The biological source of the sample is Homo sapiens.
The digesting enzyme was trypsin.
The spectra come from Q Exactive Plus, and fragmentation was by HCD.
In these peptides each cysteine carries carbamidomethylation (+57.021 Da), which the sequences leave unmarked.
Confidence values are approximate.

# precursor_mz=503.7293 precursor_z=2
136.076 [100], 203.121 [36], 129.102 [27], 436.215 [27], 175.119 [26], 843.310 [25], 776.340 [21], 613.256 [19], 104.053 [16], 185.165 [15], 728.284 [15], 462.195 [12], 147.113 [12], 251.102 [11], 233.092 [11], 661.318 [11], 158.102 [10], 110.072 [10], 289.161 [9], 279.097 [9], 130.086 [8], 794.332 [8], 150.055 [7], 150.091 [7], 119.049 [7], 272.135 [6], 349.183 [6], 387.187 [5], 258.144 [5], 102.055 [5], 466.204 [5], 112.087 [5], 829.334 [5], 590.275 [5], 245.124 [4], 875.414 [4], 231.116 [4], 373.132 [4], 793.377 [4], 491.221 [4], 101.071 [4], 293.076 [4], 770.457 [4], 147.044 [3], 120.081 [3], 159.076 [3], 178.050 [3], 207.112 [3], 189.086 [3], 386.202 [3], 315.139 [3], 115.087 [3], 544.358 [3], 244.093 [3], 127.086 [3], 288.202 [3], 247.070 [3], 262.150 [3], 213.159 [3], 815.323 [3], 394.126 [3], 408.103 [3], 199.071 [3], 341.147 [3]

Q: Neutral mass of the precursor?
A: Multiplying (m/z − 1.00728) by 2 gives a neutral mass of 1005.444 Da.

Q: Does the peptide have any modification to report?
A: No, there is none to report.

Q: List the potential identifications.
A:
  MVDAADQEK (prob. 99%)

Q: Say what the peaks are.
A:
101.071 → imm(Q)
102.055 → imm(E)
104.053 → imm(M)
129.102 → y_1-H2O
130.086 → y_1-NH3
147.113 → y_1
203.121 → a_2
231.116 → b_2
258.144 → y_2-H2O
386.202 → y_3-H2O
387.187 → y_3-NH3
590.275 → y_5
661.318 → y_6
776.340 → y_7
843.310 → b_8-NH3
875.414 → y_8

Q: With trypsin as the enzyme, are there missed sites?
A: There are none.

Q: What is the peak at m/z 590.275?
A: The peak at m/z 590.275 belongs to y_5, i.e. the last 5 residues (ADQEK), charge 1+.

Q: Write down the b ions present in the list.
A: b2.